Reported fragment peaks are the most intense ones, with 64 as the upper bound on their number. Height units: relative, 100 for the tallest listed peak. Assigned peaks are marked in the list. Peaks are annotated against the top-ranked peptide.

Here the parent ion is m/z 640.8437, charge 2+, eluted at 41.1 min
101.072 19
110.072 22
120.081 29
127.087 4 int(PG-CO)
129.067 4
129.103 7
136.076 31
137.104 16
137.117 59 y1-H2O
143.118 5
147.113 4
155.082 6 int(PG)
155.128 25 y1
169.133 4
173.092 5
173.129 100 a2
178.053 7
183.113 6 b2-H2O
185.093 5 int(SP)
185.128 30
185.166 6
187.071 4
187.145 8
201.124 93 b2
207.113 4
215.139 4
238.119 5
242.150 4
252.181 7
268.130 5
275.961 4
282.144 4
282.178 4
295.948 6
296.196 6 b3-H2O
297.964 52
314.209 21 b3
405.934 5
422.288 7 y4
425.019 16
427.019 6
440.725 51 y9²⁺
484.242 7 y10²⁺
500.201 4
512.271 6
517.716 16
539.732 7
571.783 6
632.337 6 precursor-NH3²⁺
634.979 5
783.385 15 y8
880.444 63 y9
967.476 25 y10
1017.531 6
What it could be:
1. SILSPGGSC(+57.02)GPIK(+8.01)	almost certain
Mods: carbamidomethylation on C9 and a heavy SILAC label on K13
Formula: C48[13C]6H93N13[15N]2O18S
Calculated mass: 1279.6686 Da
Measured neutral mass: 1279.673 Da

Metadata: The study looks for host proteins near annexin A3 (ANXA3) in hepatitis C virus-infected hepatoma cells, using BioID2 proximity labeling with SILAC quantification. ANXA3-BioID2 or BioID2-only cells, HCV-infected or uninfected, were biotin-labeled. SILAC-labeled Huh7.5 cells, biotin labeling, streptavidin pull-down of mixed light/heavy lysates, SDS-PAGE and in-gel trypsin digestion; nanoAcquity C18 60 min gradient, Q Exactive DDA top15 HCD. Sample details: organism: Homo sapiens; hepatitis C virus; strain: Huh7.5; material: cell lysate streptavidin pull-down; extract: biotinylated proteins, streptavidin enrichment, in-gel trypsin digest. Digestion protease: trypsin. Spectra were acquired by HCD fragmentation; the instrument was Q Exactive.